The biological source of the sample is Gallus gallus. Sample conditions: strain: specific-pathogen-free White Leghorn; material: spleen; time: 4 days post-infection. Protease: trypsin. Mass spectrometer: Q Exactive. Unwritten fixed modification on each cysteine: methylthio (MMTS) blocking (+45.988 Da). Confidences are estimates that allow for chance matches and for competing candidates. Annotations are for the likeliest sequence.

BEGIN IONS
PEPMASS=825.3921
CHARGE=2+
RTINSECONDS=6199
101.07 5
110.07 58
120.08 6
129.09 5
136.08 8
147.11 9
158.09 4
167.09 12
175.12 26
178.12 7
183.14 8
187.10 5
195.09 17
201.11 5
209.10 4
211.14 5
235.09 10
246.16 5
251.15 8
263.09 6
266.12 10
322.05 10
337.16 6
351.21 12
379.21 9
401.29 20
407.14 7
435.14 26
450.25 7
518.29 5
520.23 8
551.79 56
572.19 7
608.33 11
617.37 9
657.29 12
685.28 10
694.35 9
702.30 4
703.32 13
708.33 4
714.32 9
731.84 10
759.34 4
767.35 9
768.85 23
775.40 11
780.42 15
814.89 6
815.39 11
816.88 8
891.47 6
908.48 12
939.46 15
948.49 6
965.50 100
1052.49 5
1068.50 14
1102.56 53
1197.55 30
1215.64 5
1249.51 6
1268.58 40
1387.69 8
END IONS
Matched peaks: y1 +R 175.12 | y3 +LL 401.29 | y5 +TD 617.37 | y6 +Y 780.42 | y7 +Q 908.48 | y8 +G 965.50 | y9 +H 1102.56 | y9++ 551.79 | y10 +I 1215.64 | y10++ 608.33 | y12 +GD 1387.69 | y12++ 694.35 | y13++ +C 768.85 | b2 +IC 263.09 | b4 +GD 435.14 | b6 +IH 685.28 | b11 1249.51 | y1-NH3 158.09 | y7-NH3 891.47 | a2 235.09 | a4 407.14 | a6 657.29 | parent-NH3++ 816.88 | int HG-CO 167.09 | int HG 195.09 | int IH 251.15 | int CGD 322.05 | immonium Q 101.07 | immonium H 110.07 | immonium Y 136.08
Interpretation: ICGDIHGQYTDLLR
Chance of being right: 0.99
Competing matches: n/a
Modified residues: only the fixed ones
Formula: C70H112N20O22S2
Mass error: -0.3 ppm
Share of listed intensity explained: 64%
Cleavages seen: 10 of 13
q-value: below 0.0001
Source protein: Serine/threonine-protein phosphatase PP1-beta catalytic subunit (PPP1CB, P62207)
Measured neutral mass: 1648.770 Da